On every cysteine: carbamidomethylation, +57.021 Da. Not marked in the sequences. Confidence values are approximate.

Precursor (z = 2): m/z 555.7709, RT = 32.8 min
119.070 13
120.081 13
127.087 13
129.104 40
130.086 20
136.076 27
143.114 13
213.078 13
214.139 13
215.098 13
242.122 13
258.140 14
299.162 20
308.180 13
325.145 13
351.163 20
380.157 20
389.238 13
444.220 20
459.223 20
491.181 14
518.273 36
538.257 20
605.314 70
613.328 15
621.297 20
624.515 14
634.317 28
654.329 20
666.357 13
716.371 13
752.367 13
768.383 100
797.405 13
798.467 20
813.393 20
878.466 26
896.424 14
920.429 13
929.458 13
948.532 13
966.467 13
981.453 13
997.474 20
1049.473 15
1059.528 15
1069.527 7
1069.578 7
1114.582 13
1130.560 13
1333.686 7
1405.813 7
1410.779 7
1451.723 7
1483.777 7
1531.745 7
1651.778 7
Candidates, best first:
1) (ac)-ATQYSELEK	99%
Mods: acetylation on the N-terminus
Molecular formula: C48H75N11O19
Calculated monoisotopic mass: 1109.5241 Da
Share of listed intensity explained: 34%
Cleavages seen: 6 of 8
Neutral mass: 1109.527 Da
Annotated peaks:
768.383: y6
605.314: y5
518.273: y4
136.076: imm. Y
130.086: y1-NH3
997.474: y8
258.140: y2-H2O
896.424: y7
389.238: y3
215.098: b2
325.145: b3-H2O

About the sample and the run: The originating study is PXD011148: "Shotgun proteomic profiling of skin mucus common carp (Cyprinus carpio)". The sample material stems from Cyprinus carpio. Experimental condition: material: skin mucus; treatment: non-exposed control; group: non-exposed control. Enzymatic digestion was performed using trypsin. Instrument of acquisition: TripleTOF 5600.